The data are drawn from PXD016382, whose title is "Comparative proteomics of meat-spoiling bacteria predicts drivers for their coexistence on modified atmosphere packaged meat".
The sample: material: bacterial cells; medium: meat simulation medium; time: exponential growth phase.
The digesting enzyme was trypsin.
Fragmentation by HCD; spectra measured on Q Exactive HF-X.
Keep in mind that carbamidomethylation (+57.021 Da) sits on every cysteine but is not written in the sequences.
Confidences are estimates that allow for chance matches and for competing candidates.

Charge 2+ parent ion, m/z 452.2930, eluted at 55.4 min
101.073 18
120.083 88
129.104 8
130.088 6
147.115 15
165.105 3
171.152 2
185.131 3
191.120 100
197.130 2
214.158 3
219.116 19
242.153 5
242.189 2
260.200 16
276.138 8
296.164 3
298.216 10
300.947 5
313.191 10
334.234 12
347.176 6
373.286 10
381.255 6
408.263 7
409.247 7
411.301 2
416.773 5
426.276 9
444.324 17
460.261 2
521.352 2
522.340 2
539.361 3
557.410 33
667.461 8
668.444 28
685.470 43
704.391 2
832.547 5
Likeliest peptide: AFQLALLK, probability 99%
PTMs: none; Precursor error: +13.8 ppm; Explained intensity: 89%; Bond coverage: 7 of 7; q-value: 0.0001; Neutral mass: 902.571 Da
Annotation:
147.115	y1 +K
260.200	y2 +L
373.286	y3 +L
444.324	y4 +A
557.410	y5 +L
685.470	y6 +Q
832.547	y7 +F
416.773	y7²⁺
219.116	b2 +AF
347.176	b3 +Q
460.261	b4 +L
129.104	y1-H2O
130.088	y1-NH3
242.189	y2-H2O
668.444	y6-NH3
408.263	y7-NH3²⁺
191.120	a2
185.131	internal LA
214.158	internal QL-CO
242.153	internal QL
276.138	internal FQ
298.216	internal LAL
313.191	internal QLA
411.301	internal LALL
426.276	internal QLAL
101.073	Imm-Q
120.083	Imm-F